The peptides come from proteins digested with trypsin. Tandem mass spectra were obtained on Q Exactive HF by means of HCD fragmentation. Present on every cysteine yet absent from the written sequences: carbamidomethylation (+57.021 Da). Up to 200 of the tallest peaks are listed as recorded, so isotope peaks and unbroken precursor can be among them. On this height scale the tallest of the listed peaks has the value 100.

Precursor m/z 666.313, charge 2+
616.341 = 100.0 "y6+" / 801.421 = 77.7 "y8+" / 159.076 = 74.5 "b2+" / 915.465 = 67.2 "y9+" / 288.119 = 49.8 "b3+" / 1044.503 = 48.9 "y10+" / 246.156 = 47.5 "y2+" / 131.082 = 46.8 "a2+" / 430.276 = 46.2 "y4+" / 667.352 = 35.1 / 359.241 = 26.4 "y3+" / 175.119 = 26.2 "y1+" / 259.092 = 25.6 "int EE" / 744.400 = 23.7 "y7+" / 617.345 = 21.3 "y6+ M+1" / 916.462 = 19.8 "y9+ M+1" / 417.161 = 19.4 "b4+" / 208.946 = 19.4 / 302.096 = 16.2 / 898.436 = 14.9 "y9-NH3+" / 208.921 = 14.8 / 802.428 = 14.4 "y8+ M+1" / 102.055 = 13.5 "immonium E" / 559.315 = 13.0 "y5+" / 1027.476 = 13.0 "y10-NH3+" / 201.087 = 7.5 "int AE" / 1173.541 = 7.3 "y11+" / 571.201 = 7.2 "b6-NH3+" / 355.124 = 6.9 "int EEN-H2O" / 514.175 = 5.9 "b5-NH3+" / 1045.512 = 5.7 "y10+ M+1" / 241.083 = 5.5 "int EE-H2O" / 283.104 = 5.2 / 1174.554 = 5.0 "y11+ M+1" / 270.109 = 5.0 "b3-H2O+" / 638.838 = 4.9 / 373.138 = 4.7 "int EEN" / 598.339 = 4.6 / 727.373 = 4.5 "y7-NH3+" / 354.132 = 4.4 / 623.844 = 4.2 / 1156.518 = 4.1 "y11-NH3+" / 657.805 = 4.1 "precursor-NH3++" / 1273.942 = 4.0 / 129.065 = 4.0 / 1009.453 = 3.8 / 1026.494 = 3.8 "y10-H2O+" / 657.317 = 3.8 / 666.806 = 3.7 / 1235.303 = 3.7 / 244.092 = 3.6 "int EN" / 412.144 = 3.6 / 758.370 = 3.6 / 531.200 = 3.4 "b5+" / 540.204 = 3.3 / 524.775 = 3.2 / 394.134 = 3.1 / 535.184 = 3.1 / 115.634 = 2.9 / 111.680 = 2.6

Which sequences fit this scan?
* SAEENGQGEALAR | 98%